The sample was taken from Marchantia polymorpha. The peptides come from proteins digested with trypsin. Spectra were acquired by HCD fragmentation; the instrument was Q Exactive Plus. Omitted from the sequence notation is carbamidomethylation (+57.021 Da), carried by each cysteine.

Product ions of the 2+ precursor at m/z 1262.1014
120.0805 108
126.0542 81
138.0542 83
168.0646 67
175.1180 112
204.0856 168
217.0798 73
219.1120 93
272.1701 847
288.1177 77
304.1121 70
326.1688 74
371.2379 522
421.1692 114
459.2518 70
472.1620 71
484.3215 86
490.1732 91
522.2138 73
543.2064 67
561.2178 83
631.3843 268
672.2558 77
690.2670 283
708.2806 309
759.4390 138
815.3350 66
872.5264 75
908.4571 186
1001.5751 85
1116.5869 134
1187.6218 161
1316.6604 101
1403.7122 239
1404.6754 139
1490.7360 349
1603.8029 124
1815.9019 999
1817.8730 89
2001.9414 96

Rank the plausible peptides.
FASDTGEPDLSSEADELQFIVPR
P(correct): 0.99
Other contenders: -

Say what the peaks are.
175.1180 (y1), 272.1701 (y2), 371.2379 (y3), 484.3215 (y4), 631.3843 (y5), 759.4390 (y6), 872.5264 (y7), 1001.5751 (y8), 1116.5869 (y9), 1187.6218 (y10), 1316.6604 (y11), 1403.7122 (y12), 1490.7360 (y13), 1603.8029 (y14), 1815.9019 (y16), 908.4571 (y16^2), 2001.9414 (y18), 219.1120 (b2), 421.1692 (b4), 522.2138 (b5), 708.2806 (b7), 561.2178 (b6-H2O), 690.2670 (b7-H2O), 217.0798 (DT internal), 288.1177 (TGE internal), 304.1121 (SDT internal), 326.1688 (PDL internal), 120.0805 (F immonium)